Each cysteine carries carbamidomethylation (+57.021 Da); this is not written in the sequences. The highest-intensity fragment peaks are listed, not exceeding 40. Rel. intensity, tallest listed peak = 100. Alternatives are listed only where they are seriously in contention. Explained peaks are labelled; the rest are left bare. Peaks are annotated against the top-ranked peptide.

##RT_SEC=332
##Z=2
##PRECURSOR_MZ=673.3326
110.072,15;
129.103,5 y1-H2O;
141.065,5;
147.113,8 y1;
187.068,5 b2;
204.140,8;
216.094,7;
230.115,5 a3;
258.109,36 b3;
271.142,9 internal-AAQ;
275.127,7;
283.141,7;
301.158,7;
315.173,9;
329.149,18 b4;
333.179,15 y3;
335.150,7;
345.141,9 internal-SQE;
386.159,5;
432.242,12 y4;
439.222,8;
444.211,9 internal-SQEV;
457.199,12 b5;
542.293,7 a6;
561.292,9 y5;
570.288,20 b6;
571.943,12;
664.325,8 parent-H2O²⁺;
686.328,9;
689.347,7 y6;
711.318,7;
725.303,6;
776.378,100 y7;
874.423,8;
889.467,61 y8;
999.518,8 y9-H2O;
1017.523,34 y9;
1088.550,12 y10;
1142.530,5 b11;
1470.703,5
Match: ADAAQISQEVEGK
ID confidence: very high, 99%
Chemical formula: C55H92N16O23
Theoretical neutral mass: 1344.6521 Da
Precursor mass error: -1.1 ppm
Intensity explained: 76%
Bonds covered: 11 of 12
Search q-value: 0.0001

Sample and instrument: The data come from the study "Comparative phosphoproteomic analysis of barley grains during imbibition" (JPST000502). Conditions of this sample: organism: Hordeum vulgare; strain: Golden Promise; material: embryo; extract: phosphopeptide enrichment (HAMMOC, titania). The peptides result from digestion with trypsin. Mass spectrometer used: TripleTOF 5600.